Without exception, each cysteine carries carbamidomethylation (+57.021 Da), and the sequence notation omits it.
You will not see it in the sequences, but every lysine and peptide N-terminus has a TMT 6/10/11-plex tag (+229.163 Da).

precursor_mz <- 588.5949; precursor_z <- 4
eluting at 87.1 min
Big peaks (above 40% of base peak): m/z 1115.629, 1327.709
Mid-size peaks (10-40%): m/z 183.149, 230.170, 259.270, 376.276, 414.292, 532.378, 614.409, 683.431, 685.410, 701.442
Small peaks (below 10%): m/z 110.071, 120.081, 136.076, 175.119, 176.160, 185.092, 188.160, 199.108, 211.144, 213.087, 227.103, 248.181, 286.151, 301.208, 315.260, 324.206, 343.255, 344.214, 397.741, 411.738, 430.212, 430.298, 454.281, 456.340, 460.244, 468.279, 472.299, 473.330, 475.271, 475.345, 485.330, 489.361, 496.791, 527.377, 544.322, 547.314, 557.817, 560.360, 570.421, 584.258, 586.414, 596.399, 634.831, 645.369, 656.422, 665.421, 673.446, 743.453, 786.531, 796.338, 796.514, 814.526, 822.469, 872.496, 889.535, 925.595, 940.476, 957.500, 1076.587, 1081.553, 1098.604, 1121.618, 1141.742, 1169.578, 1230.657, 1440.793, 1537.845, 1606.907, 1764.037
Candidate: ALLSSIPIPDPELEDKR (99%)
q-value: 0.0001; Order taken from the database: P11-E12, L13-E14
What each peak is:
m/z 175.119: y1
m/z 183.149: int. IP-CO
m/z 185.092: int. PD-CO
m/z 199.108: int. PE-CO
m/z 211.144: int. IP
m/z 213.087: int. PD
m/z 227.103: int. PE
m/z 230.170: whole tag
m/z 301.208: b1
m/z 324.206: y3++
m/z 414.292: b2
m/z 527.377: b3
m/z 532.378: y2
m/z 584.258: int. PELED
m/z 586.414: a4
m/z 596.399: b4-H2O
m/z 614.409: b4
m/z 673.446: a5
m/z 683.431: b5-H2O
m/z 701.442: b5
m/z 786.531: a6
m/z 796.514: b6-H2O
m/z 814.526: b6
m/z 889.535: y5
m/z 1098.604: y7-NH3
m/z 1115.629: y7
m/z 1230.657: y8
m/z 1327.709: y9
m/z 1440.793: y10
m/z 1537.845: y11

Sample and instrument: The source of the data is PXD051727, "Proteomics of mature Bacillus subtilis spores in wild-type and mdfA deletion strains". The sample originates from Bacillus subtilis PY79. The study asks how metabolic differentiation during sporulation, which depends on the mdfA (yjbA) gene, affects the proteome of mature Bacillus subtilis spores. Wild-type and mdfA deletion spores were labelled with two TMT10plex tags (129C and 130N), combined, and split into eight high-pH reversed-phase fractions. The sample: strain: PY79; material: mature spores; extract: high pH reversed-phase peptide fraction; fraction: 5. Digestion protease: trypsin. Acquisition was done on Orbitrap Fusion.